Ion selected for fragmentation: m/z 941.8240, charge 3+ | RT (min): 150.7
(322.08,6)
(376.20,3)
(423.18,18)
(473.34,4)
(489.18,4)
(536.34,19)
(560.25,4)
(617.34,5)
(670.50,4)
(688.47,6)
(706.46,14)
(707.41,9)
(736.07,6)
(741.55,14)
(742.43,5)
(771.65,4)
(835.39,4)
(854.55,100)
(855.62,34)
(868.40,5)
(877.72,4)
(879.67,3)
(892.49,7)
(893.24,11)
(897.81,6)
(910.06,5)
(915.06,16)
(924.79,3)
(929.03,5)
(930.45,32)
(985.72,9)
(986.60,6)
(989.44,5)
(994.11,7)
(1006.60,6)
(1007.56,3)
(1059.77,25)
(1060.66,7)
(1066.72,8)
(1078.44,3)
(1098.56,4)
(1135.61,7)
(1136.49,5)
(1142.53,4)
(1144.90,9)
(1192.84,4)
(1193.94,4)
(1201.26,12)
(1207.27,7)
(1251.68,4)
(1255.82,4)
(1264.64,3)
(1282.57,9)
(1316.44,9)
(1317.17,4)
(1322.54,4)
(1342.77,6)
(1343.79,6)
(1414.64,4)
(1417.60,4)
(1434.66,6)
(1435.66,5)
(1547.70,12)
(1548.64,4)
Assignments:
* 322.08 = y2+ +FR
* 423.18 = y3+ +T
* 536.34 = y4+ +L
* 706.46 = y6+ +GL
* 892.49 = y7+ +W
* 1006.60 = y8+ +N
* 1135.61 = y9+ +E
* 1282.57 = y10+ +M[Oxidation]
* 879.67 = y15++
* 985.72 = y17++ +PD
* 670.50 = b4+
* 854.55 = b6+ +AI
* 1066.72 = b8+ +PD
* 1342.77 = b10+ +FE
* 736.07 = b12++ +AG
* 771.65 = b13++ +A
* 1059.77 = b17++
* 1144.90 = b19++ +GL
* 1201.26 = b20++ +L
* 1251.68 = b21++ +T
* 688.47 = y6-H2O+
* 1264.64 = y10-H2O+
* 1316.44 = b22-H2O++
* 741.55 = y13++ or b5+
* 855.62 = b6+ isotope
* 1007.56 = y8+ isotope
* 1136.49 = y9+ isotope
* 1343.79 = b10+ isotope
Top hit: [TMT6plex]-LDLVAIPDFEAGAM[Oxidation]ENWGLLTFR
Probability correct: 99%
Elemental formula: C127[13C]4H200N29[15N]O37S | Calculated monoisotopic mass: 2822.4516 Da | Precursor mass error: -0.5 ppm | Backbone bonds with an ion: 13 of 22 | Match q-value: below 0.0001 | From protein: Leucyl-cystinyl aminopeptidase (LNPEP, Q9UIQ6) | Neutral mass: 2822.450 Da | Order taken from the database: L1-V4, A5-I6, P7-D8, F9-E10, A11-G12, G18-L19, F22-R23

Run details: The material is from Homo sapiens. Protease: trypsin. Peptides were fragmented with CID and the spectra were recorded on Orbitrap Fusion. Fragment m/z values are accurate only to about 0.5.